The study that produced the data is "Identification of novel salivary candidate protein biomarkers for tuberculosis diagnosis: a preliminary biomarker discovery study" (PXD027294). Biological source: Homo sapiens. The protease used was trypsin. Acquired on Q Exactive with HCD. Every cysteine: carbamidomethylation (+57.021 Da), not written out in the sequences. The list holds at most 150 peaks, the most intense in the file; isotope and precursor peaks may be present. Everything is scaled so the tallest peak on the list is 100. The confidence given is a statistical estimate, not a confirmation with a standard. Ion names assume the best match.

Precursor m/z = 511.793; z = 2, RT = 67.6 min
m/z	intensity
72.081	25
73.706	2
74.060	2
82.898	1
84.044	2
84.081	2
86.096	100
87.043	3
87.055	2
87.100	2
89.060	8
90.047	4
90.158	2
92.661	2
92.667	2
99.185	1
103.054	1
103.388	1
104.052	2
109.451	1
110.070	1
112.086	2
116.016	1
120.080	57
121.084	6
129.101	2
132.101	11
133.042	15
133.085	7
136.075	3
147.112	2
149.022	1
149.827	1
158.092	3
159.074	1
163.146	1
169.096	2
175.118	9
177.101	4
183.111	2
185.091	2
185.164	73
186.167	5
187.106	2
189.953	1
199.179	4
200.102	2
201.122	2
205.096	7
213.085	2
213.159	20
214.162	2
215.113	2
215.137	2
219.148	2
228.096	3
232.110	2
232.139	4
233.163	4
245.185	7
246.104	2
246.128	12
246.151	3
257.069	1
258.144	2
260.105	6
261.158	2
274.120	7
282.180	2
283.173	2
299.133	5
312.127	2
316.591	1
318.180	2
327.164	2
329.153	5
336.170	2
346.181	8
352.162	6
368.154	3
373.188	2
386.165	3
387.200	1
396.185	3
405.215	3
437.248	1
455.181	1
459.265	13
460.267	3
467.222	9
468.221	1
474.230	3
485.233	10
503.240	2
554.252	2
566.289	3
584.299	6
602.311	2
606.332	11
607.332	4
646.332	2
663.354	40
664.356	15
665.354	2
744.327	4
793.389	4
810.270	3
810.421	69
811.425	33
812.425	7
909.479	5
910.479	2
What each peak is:
ion	m/z
y1 +R	175.12
y2 +G	232.14
y3 +N	346.18
y4 +L	459.27
y5 +F	606.33
y6 +G	663.35
y7 +F	810.42
b2 +LV	213.16
y1-NH3	158.09
y2-NH3	215.11
y3-NH3	329.15
y6-NH3	646.33
y7-NH3	793.39
a2	185.16
FG-CO internal	177.10
FG internal	205.10
FL-CO internal	233.16
FL internal	261.16
GFL internal	318.18
FGF internal	352.16
imm V	72.08
imm L/I	86.10
imm N	87.06
imm R-NH3	112.09
imm F	120.08
imm L/I isotope	87.10
imm F isotope	121.08
a2 isotope	186.17
b2 isotope	214.16
y4 isotope	460.27
y5 isotope	607.33
y6 isotope	664.36
y6 2nd isotope	665.35
y7 isotope	811.43
y7 2nd isotope	812.43
Proposed sequence: LVFGFLNGR - confident
Matched intensity: 70%
Cleavages seen: 7 of 8
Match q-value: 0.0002
Protein: Purine nucleoside phosphorylase (PNP, P00491)
Position in protein: 68-76
Observed mass: 1021.571 Da